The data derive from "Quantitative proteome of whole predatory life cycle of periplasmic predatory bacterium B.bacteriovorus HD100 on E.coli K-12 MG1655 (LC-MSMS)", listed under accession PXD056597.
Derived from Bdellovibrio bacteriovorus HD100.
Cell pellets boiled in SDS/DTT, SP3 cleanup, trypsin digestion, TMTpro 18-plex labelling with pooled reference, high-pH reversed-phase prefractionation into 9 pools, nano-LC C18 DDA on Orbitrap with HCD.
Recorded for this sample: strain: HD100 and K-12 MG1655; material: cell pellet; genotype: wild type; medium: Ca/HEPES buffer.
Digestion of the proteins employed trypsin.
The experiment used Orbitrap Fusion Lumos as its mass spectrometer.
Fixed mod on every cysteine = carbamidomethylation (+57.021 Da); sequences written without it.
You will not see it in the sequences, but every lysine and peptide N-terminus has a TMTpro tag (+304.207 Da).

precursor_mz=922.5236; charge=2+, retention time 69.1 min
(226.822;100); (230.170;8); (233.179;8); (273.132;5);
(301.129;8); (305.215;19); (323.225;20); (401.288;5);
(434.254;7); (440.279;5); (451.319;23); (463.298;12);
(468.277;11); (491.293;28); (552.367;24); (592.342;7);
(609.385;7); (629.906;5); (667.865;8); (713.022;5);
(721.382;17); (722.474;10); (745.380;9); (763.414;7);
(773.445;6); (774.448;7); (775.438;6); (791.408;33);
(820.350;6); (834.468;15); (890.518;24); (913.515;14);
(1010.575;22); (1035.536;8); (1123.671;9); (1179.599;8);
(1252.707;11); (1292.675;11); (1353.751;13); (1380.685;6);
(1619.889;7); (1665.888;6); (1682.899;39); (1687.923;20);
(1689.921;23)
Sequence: WTELSGGSGITK - 99%
PTMs: only the fixed ones
Elemental formula: C70[13C]14H136N16[15N]4O25
Theoretical neutral mass: 1843.0337 Da
Mass error: -0.5 ppm
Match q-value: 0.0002
Protein's organism: Bdellovibrio bacteriovorus
Neutral mass: 1843.033 Da
Assignments:
305.215  intact tag
451.319  y1+
463.298  a1+
491.293  b1+
552.367  y2+
592.342  b2+
721.382  b3+
722.474  y4+
834.468  b4+
913.515  precursor-H2O++
1010.575  y8+
1035.536  b7+
1123.671  y9+
1179.599  b9+
1252.707  y10+
1292.675  b10+
1353.751  y11+